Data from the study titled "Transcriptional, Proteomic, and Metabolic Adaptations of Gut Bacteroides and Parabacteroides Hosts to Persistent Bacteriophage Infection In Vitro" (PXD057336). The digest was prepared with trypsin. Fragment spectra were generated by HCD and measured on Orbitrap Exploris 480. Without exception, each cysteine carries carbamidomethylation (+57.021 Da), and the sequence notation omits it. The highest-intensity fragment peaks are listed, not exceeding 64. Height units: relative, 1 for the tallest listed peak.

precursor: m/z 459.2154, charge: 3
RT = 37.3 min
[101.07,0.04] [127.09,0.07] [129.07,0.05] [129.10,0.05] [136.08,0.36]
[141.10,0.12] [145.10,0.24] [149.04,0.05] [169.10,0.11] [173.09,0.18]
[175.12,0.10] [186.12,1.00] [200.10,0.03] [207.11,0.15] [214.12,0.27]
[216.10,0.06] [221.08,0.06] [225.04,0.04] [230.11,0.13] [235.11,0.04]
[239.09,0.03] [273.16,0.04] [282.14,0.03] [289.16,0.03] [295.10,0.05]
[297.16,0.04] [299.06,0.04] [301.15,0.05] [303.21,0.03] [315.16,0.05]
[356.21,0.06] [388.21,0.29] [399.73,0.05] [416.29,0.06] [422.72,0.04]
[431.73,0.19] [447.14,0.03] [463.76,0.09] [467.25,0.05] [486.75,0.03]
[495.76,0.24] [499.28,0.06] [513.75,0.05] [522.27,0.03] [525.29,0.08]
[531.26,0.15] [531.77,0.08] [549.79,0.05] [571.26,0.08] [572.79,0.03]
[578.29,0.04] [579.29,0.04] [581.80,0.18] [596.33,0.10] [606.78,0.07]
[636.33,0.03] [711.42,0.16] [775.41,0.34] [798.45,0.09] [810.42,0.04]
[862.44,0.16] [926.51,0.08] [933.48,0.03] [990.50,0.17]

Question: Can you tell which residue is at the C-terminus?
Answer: Arginine [R].

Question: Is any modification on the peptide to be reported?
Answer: No, nothing to report.

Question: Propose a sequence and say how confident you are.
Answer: YADSEDVAHVNR (confidence 90%)

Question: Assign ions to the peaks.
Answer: 136.08 = imm. Y, 175.12 = y1, 207.11 = a2, 235.11 = b2, 289.16 = y2, 513.75 = y9++, 525.29 = y4, 571.26 = y10++, 579.29 = y5-NH3, 596.33 = y5, 606.78 = y11++, 810.42 = y7
Another precursor seems to contribute: NVTAGASPM[Oxidation]DIKR (3+), giving 214.12 = b2, 303.21 = y2, 315.16 = b3, 416.29 = y3, 775.41 = y6, 862.44 = y7, 933.48 = y8, 990.50 = y9